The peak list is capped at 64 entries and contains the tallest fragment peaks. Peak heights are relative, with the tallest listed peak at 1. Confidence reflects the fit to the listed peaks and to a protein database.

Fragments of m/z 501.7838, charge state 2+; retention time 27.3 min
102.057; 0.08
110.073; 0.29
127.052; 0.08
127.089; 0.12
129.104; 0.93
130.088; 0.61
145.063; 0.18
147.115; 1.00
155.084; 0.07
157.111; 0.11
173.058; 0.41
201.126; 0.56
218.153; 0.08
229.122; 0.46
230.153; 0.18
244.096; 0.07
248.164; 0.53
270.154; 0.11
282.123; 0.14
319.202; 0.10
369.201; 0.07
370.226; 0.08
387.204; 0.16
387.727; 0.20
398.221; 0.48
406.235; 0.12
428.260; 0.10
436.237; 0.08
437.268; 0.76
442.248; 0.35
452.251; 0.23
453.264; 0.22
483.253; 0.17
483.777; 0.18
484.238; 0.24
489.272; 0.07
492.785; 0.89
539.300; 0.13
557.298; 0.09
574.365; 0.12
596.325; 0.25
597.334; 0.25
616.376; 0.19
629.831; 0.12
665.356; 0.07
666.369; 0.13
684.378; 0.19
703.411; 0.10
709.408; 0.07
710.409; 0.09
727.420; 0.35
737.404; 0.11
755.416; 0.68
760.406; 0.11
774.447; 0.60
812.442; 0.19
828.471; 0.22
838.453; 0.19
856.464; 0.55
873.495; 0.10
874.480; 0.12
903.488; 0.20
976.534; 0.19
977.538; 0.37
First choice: VEAEKEVAK
Chance of being right: 99%
PTMs: none | Monoisotopic mass: 1001.5393 Da | Share of listed intensity explained: 33% | Bond coverage: 7 of 8 | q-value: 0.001 | Specificity: one end was not made by the enzyme | Order not fixed by the main ion series: E6-V7
Assignments:
immonium E 102.06
y1-H2O 129.10
y1-NH3 130.09
y1 147.12
a2 201.13
y2 218.15
b2 229.12
y7 2+ 387.73
y4-H2O 428.26
y8 2+ 452.25
b5 557.30
y5 574.37
y6 703.41
y7 774.45
y8 903.49

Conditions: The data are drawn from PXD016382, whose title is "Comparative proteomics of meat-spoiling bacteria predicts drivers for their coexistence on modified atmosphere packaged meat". The enzyme used for digestion was trypsin. Data were collected with HCD fragmentation on Q Exactive HF-X.